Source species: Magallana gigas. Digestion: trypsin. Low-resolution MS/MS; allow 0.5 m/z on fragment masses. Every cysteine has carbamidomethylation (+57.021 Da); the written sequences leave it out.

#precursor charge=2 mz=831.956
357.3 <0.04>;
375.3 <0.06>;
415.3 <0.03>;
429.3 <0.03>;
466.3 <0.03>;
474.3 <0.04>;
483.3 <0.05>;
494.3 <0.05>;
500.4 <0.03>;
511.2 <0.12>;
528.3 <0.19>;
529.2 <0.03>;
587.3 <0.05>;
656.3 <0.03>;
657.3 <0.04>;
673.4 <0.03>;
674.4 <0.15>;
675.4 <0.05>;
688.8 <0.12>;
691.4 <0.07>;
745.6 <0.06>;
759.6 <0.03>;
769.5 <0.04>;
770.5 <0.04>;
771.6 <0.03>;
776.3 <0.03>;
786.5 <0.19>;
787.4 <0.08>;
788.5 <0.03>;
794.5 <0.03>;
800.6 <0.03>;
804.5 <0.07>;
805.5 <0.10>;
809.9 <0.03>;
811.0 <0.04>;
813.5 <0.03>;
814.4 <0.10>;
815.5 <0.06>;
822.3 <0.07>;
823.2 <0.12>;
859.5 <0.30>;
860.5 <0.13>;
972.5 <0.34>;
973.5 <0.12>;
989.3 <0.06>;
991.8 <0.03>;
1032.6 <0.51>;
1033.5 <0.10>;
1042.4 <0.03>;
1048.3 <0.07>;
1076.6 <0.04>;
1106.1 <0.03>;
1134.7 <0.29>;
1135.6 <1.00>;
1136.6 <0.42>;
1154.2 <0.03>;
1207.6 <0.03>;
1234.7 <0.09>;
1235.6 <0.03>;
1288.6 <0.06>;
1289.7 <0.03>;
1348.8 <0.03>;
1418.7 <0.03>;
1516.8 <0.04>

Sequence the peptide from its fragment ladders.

The 2+ precursor ion, m/z 831.956, has neutral mass 1661.897 Da.

For the y series, read from the C-terminus and start from water plus a proton (19.018):
y ion 375.3: +356.3 = a gap (residues unknown)
y ion 474.3: +99.0 = V
y ion 587.3: +113.0 = L/I
y ion 674.4: +87.1 = S
y ion 745.6: +71.2 = A
y ion 859.5: +113.9 = N
y ion 972.5: +113.0 = L/I
y ion 1135.6: +163.1 = Y
y ion 1234.7: +99.1 = V
y ion 1348.8: +114.1 = N
Taking the last y ion from MH+ leaves 314.1 = possibly K/Q + W (order not shown)

From a start of one proton (1.007), the b ions read from the N-terminal end:
b ion 429.3: +428.3 = a gap (residues unknown)
b ion 528.3: +99.0 = V
b ion 691.4: +163.1 = Y
b ion 804.5: +113.1 = L/I
b ion 1076.6: +272.1 = a gap (residues unknown)
b ion 1288.6: +212.0 = possibly D + P, or L/I + V (order not shown)
b ion 1516.8: +228.2 = possibly D + L/I, or E + V, or M + P, or N + N (order not shown)
(MH+ - H2O) less the final b ion: 128.1 = K/Q

From these steps alone: <314.1>NVYLNASLV<228.2>(K/Q). Mass does not tell L from I, so L stands for either.

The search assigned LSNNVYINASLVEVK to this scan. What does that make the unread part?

LSN weighs 314.159, for the gap of 314.1.
EV weighs 228.111, for the gap of 228.2.
The peptide's calculated mass is 1661.899 Da.

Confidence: very strong, 99%
Peak assignments: 375.3 is y3, 474.3 is y4, 587.3 is y5, 674.4 is y6, 745.6 is y7, 859.5 is y8, 972.5 is y9, 1135.6 is y10, 1234.7 is y11, 1348.8 is y12, 429.3 is b4, 528.3 is b5, 691.4 is b6, 804.5 is b7, 1076.6 is b10, 1288.6 is b12, 1516.8 is b14, 357.3 is y3-H2O, 656.3 is y6-H2O, 657.3 is y6-NH3, 511.2 is b5-NH3, 673.4 is b6-H2O, 786.5 is b7-H2O, 500.4 is a5, 823.2 is prec-H2O++, 529.2 is b5 M+1, 675.4 is y6 M+1, 860.5 is y8 M+1, 973.5 is y9 M+1, 1136.6 is y10 M+1, 1235.6 is y11 M+1, 1289.7 is b12 M+1